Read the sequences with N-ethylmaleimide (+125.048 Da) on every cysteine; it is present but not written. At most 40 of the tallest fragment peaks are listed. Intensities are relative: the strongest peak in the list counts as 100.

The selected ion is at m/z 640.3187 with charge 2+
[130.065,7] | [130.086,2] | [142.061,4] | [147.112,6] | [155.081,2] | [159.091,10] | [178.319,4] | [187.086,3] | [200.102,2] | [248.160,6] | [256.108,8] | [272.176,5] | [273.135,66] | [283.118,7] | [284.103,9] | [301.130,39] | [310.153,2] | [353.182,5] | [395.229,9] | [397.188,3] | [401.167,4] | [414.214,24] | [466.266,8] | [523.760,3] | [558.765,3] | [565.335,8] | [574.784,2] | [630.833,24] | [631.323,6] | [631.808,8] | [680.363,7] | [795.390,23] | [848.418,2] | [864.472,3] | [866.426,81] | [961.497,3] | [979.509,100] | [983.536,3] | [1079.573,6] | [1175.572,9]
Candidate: NWLADDVAFTK (99%)
Backbone bonds with an ion: 9 of 10
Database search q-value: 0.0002
Order not shown by the fragments: N1-W2
Matched peaks: y1 = 147.112 | y2 = 248.160 | y3 = 395.229 | y4 = 466.266 | y5 = 565.335 | y6 = 680.363 | y7 = 795.390 | y8 = 866.426 | y9 = 979.509 | b2 = 301.130 | b3 = 414.214 | y1-NH3 = 130.086 | y8-H2O = 848.418 | y9-H2O = 961.497 | y10-NH3^2 = 574.784 | b2-H2O = 283.118 | b2-NH3 = 284.103 | b3-NH3 = 397.188 | a2 = 273.135 | precursor-NH3^2 = 631.808 | int ADDV = 401.167 | imm(W) = 159.091

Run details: The study covers Yarrowia lipolytica and Rhodotorula toruloides. Sample conditions: strain: IFO0880; material: cells; method: label-free data-dependent acquisition, Orbitrap Fusion Lumos. Protease used: trypsin. Ions fragmented via HCD.